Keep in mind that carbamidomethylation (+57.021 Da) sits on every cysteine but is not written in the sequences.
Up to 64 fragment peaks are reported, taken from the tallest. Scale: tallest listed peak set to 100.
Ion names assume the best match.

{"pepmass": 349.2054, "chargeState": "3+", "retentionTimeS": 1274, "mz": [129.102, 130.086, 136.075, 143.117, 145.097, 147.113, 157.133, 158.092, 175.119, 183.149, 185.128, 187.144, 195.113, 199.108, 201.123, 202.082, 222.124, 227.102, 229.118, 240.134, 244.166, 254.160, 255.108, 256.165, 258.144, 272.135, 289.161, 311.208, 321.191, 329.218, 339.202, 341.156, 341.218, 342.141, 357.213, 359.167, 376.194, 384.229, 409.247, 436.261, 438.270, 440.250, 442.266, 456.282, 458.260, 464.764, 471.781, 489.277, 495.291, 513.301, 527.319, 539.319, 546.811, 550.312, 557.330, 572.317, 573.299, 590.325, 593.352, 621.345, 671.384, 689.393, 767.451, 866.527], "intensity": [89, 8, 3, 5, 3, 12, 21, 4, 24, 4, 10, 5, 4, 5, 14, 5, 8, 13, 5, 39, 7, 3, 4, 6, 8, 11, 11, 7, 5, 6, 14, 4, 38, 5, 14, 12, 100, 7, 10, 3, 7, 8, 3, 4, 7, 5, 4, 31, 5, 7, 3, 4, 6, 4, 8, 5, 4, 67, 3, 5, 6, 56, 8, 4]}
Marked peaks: 158.09 is y1-NH3; 175.12 is y1; 201.12 is a2; 202.08 is int(SN); 229.12 is b2; 240.13 is int(EK-H2O); 258.14 is int(EK); 272.14 is y2-NH3; 289.16 is y2; 329.22 is a3; 339.20 is b3-H2O; 357.21 is b3; 359.17 is y3-NH3; 376.19 is y3; 409.25 is y7++; 438.27 is b4-H2O; 456.28 is b4; 458.26 is int(EKVT); 464.76 is y8-H2O++; 489.28 is y4; 539.32 is b5-H2O; 557.33 is b5; 572.32 is y5-H2O; 573.30 is y5-NH3; 590.33 is y5; 671.38 is y6-H2O; 689.39 is y6
Rank 1: VEKVTISNR
How sure: 0.99
Formula: C44H80N14O15
Intensity explained: 58%
Bonds covered: 7 of 8
Precursor neutral mass: 1044.594 Da

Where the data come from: The biological material was derived from Homo sapiens. Sample details: clinical group: histologically normal; time: fetal; material: gut; extract: basic reversed-phase peptide fractionation; method: basic reversed-phase fractionation, LTQ Orbitrap Elite; fraction: 21. For digestion, trypsin was used. The data were collected using HCD fragmentation.